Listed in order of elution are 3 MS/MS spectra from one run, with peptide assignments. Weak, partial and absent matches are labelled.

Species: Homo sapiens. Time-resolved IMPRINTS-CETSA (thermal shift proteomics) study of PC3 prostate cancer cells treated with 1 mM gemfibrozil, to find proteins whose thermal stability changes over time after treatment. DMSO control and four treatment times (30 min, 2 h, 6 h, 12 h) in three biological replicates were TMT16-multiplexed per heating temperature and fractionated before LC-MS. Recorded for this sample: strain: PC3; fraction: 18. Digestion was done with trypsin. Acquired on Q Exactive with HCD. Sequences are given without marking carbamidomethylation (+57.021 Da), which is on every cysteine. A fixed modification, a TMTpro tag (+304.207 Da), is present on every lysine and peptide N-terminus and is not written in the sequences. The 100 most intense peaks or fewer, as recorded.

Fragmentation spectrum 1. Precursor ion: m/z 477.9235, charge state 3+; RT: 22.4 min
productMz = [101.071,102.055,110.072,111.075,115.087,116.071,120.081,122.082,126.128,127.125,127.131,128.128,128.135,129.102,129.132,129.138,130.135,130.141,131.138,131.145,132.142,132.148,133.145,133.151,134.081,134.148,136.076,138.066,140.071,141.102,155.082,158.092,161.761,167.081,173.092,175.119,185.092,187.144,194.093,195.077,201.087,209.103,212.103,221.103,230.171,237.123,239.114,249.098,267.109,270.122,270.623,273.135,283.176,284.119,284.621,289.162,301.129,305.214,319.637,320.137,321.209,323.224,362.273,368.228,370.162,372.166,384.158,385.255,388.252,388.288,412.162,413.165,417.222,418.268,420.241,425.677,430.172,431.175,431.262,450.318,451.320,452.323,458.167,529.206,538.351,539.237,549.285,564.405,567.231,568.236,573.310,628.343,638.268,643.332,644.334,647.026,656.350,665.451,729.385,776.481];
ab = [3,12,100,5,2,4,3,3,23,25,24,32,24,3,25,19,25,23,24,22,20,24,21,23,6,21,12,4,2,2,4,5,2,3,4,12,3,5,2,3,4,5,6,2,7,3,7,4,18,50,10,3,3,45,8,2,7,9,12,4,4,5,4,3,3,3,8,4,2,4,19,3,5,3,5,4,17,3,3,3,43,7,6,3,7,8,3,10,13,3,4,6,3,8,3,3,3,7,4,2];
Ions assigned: nothing assigned
Putative peptide: not identified

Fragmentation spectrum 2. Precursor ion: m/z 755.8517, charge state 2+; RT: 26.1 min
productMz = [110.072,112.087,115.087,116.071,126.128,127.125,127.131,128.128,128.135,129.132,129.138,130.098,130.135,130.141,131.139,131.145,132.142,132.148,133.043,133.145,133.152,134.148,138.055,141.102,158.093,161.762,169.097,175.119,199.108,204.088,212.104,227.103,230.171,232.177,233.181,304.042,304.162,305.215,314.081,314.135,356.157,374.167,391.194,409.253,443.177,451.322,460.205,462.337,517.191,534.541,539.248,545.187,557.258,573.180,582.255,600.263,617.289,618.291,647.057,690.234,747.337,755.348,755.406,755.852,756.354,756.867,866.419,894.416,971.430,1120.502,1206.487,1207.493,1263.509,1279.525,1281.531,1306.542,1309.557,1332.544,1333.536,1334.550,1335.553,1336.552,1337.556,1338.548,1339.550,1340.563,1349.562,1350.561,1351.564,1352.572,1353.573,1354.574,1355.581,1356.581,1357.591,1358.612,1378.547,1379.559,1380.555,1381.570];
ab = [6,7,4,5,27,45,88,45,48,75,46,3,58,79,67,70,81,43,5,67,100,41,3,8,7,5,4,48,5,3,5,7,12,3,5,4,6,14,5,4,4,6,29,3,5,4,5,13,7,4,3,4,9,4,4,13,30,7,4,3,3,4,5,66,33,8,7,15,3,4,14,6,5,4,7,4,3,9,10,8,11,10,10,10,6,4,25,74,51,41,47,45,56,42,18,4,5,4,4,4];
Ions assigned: nothing assigned
Putative peptide: no confident match

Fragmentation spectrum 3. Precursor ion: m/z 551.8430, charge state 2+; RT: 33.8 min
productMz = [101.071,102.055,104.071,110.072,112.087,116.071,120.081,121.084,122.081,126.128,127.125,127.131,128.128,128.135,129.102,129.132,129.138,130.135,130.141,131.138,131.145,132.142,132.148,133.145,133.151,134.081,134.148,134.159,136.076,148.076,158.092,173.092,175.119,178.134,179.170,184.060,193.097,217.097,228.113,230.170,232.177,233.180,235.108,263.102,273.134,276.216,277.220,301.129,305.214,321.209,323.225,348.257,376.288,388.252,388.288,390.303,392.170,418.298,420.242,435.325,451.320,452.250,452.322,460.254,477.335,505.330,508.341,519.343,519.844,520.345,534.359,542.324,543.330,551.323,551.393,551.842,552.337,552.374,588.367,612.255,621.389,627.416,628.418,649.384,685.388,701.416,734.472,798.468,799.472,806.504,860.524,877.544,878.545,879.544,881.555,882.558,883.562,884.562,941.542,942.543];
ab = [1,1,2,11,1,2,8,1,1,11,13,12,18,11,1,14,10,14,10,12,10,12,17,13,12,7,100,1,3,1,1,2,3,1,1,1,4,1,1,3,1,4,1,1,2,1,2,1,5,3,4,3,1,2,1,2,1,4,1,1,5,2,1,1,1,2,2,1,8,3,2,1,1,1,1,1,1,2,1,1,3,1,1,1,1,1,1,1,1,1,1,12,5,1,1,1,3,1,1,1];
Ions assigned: nothing assigned
Putative peptide: not identified